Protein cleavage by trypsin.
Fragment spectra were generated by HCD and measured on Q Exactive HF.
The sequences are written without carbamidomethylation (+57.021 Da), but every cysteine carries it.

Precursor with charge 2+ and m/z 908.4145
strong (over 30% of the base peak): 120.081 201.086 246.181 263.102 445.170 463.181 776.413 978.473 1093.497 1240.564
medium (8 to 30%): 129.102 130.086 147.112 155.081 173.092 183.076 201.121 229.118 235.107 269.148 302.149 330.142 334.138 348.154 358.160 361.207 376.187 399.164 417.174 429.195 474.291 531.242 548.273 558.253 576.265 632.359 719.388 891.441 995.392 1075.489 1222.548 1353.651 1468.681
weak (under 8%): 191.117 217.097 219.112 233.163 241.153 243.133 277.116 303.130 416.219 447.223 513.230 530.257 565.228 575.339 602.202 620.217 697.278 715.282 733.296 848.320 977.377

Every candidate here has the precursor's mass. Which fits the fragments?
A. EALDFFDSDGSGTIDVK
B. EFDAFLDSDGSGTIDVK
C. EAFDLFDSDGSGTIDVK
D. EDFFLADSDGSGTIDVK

C
Ion matches (b and y): 15 for A, 14 for B, 18 for C and 11 for D.

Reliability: firm, 99%
Peak assignments: 120.081 [F immonium], 129.102 [y1-H2O], 130.086 [y1-NH3], 147.112 [y1], 173.092 [a2], 183.076 [b2-H2O], 191.117 [internal-AF-CO], 201.086 [b2], 201.121 [internal-DL-CO], 219.112 [internal-AF], 229.118 [internal-DL], 235.107 [internal-FD-CO], 246.181 [y2], 263.102 [internal-FD], 303.130 [internal-GSGT], 330.142 [b3-H2O], 334.138 [internal-AFD], 348.154 [b3], 361.207 [y3], 376.187 [internal-FDL], 445.170 [b4-H2O], 447.223 [internal-AFDL], 463.181 [b4], 474.291 [y4], 548.273 [a5], 558.253 [b5-H2O], 575.339 [y5], 576.265 [b5], 632.359 [y6], 719.388 [y7], 776.413 [y8], 891.441 [y9], 978.473 [y10], 1075.489 [y11-H2O], 1093.497 [y11], 1222.548 [y12-H2O], 1240.564 [y12], 1353.651 [y13], 1468.681 [y14]